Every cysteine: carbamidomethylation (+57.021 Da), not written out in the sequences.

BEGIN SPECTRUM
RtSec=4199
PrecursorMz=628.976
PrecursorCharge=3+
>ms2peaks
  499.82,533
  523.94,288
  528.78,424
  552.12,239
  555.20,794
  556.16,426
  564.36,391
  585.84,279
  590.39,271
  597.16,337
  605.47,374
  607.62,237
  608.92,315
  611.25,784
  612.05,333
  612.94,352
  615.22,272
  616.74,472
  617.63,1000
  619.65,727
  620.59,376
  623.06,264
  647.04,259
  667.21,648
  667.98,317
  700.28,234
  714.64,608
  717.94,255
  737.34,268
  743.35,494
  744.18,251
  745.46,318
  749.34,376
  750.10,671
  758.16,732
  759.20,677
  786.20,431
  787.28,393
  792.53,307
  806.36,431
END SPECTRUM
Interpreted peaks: 611.25 (y5); 758.16 (y6); 528.78 (b11 2+); 564.36 (b12 2+); 615.22 (a6); 623.06 (prec-H2O 3+); 612.05 (y5 13C)
First choice: WVQDGGAGALTAFDFTTK [90%]
Molecular formula: C86H125N21O27; Theoretical neutral mass: 1883.9054 Da; Bond coverage: 3 of 17; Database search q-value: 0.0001; Residues whose order the peaks leave open: W1-T11, D14-K18

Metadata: The protease here was trypsin. Dissociation method: CID. MS2 resolution: low (0.5 m/z tolerance).